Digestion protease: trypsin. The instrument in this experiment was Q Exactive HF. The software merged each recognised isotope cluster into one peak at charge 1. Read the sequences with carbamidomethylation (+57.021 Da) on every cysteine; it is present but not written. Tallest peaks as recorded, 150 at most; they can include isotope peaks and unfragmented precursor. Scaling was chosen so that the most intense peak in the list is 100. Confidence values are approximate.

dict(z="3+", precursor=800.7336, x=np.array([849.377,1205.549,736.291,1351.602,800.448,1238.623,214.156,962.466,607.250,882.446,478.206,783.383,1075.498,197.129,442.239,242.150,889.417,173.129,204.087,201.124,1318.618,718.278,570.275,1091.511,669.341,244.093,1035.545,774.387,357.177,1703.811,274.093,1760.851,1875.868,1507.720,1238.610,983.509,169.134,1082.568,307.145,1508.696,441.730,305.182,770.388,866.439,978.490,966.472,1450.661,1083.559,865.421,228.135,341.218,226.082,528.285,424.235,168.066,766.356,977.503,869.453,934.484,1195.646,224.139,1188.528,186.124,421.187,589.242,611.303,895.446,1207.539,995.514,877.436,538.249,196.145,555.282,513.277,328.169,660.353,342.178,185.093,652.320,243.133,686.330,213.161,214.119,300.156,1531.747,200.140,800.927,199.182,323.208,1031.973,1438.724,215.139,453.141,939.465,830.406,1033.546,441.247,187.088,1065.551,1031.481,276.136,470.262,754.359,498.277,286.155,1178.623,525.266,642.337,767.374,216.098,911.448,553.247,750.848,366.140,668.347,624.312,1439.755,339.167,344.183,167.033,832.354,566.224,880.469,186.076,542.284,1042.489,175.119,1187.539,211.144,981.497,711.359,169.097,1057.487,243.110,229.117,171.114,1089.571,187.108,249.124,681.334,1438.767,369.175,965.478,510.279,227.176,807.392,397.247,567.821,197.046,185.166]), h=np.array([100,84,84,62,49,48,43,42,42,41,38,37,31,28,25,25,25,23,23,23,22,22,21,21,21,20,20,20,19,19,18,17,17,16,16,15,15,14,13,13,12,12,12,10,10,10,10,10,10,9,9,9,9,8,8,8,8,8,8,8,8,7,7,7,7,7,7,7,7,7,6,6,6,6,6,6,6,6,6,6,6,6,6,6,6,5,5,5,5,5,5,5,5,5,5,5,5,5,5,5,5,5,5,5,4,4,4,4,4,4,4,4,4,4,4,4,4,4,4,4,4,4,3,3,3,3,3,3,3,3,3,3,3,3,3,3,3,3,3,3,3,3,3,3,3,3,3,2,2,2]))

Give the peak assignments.
307.145 is y2, 421.187 is y3, 478.206 is y4, 607.250 is y5, 736.291 is y6, 849.377 is y7, 962.466 is y8, 1091.511 is y9, 1205.549 is y10, 1318.618 is y11, 1531.747 is y13, 201.124 is b2, 397.247 is b4, 528.285 is b5, 642.337 is b6, 770.388 is b7, 869.453 is b8, 983.509 is b9, 1082.568 is b10, 1195.646 is b11, 1438.724 is b13, 589.242 is y5-H2O, 718.278 is y6-H2O, 832.354 is y7-NH3, 1187.539 is y10-H2O, 1188.528 is y10-NH3, 807.392 is y14-NH3²⁺, 510.279 is b5-H2O, 624.312 is b6-H2O, 965.478 is b9-H2O, 966.472 is b9-NH3, 1065.551 is b10-NH3, 1178.623 is b11-NH3, 173.129 is a2, 328.169 is internal PVM, 339.167 is internal LNE-H2O, 342.178 is internal NQV, 357.177 is internal LNE, 441.247 is internal QVNV, 470.262 is internal LNEL, 570.275 is internal PVMNQ, 669.341 is internal PVMNQV

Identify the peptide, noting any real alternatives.
VTPVMNQVNVLNELIEEGNCK (99%)

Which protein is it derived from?
Fibronectin (fn1b, A2CEW3), residues 296 to 316.

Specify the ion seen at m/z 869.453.
It is b8 at m/z 869.453: the first 8 residues (VTPVMNQV), charge 1+.

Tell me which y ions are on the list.
y2, y3, y4, y5, y6, y7, y8, y9, y10, y11 and y13.